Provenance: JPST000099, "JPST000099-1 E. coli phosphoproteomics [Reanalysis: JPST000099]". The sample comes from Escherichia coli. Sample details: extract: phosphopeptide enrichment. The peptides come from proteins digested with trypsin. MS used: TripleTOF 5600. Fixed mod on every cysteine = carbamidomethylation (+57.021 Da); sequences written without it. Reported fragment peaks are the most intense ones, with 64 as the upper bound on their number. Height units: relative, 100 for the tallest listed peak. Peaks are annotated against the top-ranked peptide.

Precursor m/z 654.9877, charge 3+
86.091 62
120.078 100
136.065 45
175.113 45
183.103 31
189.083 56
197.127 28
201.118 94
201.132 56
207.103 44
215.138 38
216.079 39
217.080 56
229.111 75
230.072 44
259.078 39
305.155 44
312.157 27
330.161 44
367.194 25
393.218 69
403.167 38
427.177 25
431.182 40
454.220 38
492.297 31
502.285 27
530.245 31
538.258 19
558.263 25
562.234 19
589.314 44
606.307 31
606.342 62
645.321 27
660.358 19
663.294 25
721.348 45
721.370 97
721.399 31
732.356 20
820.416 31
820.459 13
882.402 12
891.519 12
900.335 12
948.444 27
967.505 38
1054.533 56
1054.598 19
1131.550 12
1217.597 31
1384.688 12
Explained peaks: 393.218 y3 +AFR; 492.297 y4 +V; 606.342 y5 +N; 721.370 y6 +D; 820.416 y7 +V; 967.505 y8 +F; 1054.533 y9 +S; 1217.597 y10 +Y; 645.321 b6; 305.155 y2-17; 589.314 y5-17; 427.177 b4-18; 120.078 imm F
Match: DLSELSTYSFVDNVAFR
Probability: 99%
Mods: none; Molecular formula: C88H131N21O30; Theoretical neutral mass: 1961.9371 Da; Precursor mass error: +2.1 ppm; Intensity explained: 32%; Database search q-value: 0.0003; Protein match: Uncharacterized protein YciO (yciO, P0AFR4); Measured neutral mass: 1961.941 Da